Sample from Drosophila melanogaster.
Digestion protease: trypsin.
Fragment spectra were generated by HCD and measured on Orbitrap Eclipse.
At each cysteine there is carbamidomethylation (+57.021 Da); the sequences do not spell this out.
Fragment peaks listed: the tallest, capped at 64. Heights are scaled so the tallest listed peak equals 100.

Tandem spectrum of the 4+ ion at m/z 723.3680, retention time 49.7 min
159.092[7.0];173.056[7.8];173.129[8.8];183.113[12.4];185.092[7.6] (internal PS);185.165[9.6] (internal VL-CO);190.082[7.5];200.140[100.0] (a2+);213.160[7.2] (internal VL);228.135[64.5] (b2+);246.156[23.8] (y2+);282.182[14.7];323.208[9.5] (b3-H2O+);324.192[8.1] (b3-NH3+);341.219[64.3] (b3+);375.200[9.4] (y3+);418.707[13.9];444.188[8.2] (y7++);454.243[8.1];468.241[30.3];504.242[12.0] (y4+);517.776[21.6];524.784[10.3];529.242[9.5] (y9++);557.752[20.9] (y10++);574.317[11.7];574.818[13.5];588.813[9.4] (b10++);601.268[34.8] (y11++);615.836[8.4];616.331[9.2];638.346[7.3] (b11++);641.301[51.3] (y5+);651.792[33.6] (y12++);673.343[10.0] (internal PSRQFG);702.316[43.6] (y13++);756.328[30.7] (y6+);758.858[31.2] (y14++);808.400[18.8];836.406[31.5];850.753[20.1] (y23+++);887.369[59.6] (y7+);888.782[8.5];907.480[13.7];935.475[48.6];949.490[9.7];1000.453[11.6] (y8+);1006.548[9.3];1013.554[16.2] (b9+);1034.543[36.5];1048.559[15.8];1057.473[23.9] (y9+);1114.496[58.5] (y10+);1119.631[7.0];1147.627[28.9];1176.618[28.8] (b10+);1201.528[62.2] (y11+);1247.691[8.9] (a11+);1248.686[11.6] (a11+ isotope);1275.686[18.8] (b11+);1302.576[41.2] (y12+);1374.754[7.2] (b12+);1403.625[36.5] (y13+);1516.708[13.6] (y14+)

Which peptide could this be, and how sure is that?
NLLPSRQFGYVVLTTSGGIMDHEEAR
Chance of being right: 0.99

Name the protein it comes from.
Small ribosomal subunit protein uS8A (RpS15Aa, P48149), residues 92 to 117; number of other genes with the same peptide: 1.

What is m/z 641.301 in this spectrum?
The annotation at m/z 641.301 is y5+, which stands for the last 5 residues (HEEAR), charge 1+.

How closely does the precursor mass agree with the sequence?
The computed m/z is 723.3684; the error is therefore -0.5 ppm.